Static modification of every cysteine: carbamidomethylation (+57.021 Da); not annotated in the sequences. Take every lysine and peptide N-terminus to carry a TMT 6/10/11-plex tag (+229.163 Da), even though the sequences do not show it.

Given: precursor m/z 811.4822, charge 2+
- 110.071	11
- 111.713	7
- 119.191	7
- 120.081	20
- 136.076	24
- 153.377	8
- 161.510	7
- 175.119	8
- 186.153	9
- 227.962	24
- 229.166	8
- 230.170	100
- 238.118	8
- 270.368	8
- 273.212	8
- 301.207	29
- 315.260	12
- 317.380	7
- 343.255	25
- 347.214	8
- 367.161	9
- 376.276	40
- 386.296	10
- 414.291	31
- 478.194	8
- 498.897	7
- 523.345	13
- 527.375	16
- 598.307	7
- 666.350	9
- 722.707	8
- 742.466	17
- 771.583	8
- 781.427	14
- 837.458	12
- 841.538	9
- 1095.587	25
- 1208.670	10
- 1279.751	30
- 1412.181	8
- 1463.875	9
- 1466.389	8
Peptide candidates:
1. ALISQVEEFK - 99%
Calculated monoisotopic mass: 1620.9493 Da
Precursor mass error: +0.4 ppm
Bonds covered: 7 of 9
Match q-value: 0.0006
Protein match: Dynactin subunit 2 (DCTN2-p50, Q7K2D2)
Residues: 170-179
Species: Drosophila melanogaster
Fragment ions: 376.276 is y1, 523.345 is y2, 781.427 is y4, 1095.587 is y7, 1208.670 is y8, 301.207 is b1, 414.291 is b2, 527.375 is b3, 742.466 is b5, 841.538 is b6, 273.212 is a1, 386.296 is a2, 120.081 is F immonium, 230.170 is tag ion

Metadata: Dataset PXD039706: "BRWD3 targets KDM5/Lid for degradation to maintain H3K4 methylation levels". Sample origin: Drosophila melanogaster. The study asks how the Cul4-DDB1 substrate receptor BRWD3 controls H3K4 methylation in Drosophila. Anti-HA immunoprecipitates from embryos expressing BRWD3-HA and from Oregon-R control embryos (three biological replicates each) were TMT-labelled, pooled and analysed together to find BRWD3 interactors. Recorded for this sample: material: embryos; time: 18-24 h after egg laying; extract: anti-HA immunoprecipitation; mixed conditions: BRWD3-HA IP and Oregon-R control IP, 3 replicates each. Proteolysis: trypsin. Note that the data were acquired on Orbitrap Fusion with HCD fragmentation.